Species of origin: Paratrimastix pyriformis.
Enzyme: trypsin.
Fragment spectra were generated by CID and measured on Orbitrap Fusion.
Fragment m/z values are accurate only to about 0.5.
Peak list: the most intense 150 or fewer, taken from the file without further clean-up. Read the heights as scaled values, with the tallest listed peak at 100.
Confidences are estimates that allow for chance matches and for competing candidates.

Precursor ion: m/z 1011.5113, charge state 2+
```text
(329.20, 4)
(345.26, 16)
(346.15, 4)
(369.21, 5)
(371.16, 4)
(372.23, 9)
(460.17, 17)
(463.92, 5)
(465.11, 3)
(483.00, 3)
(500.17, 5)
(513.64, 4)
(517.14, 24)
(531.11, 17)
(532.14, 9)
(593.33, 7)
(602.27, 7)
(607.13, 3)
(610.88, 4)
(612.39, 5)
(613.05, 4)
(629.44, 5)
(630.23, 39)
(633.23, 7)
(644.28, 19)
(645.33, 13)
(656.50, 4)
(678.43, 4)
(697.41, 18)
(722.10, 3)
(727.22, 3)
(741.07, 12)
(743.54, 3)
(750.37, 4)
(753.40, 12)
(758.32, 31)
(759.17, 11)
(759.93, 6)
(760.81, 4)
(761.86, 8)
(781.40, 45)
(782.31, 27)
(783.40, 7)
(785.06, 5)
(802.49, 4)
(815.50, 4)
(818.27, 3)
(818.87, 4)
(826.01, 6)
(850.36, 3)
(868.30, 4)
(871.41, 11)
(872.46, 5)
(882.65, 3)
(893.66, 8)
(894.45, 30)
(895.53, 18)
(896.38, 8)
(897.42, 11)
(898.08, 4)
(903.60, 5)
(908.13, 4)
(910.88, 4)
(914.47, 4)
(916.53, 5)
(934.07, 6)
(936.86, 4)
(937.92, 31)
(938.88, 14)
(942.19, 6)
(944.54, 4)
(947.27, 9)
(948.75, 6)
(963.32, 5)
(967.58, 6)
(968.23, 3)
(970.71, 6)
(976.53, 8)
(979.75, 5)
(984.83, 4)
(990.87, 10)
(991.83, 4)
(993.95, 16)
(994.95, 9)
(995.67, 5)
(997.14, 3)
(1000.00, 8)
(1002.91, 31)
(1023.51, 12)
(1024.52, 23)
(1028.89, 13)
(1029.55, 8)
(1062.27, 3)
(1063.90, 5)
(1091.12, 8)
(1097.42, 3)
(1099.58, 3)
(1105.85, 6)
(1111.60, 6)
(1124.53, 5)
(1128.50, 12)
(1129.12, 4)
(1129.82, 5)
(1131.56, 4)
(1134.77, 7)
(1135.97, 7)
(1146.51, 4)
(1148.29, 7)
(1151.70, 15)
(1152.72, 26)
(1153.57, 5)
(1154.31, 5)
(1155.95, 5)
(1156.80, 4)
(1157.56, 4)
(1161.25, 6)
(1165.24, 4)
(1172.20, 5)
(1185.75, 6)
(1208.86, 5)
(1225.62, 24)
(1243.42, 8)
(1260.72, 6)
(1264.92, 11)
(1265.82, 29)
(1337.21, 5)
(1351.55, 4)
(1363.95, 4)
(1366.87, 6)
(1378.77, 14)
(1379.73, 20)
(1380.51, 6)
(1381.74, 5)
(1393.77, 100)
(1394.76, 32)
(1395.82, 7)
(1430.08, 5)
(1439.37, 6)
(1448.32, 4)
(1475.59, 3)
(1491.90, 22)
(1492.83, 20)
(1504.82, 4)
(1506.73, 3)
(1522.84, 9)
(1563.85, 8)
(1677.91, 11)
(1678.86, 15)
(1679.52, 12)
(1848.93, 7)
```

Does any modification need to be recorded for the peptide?
Yes. To be listed: acetylation on the N-terminus.

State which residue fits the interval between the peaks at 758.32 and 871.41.
The distance between the peaks is 113.09, which fits the residue mass of leucine or isoleucine (L/I), 113.08.

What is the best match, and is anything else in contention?
[Acetyl]-SELEQELQELHIADAVR [0.98]

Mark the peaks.
y3	345.26
y4	460.17
y5	531.11
y6	644.28
y7	781.40
y8	894.45
y9	1023.51
y10	1151.70
y11	1264.92
y12	1393.77
y12++	697.41
y16++	947.27
b3	372.23
b5	629.44
b6	758.32
b7	871.41
b9	1128.50
b11	1378.77
b12	1491.90
b14	1677.91
y13-NH3	1504.82
y16-H2O++	937.92
p-H2O++	1002.91
b6 isotope	759.17
y7 isotope	782.31
b7 isotope	872.46
y8 isotope	895.53
y12 isotope	1394.76
b12 isotope	1492.83

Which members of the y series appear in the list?
y3, y4, y5, y6, y7, y8, y9, y10, y11, y12 and y16.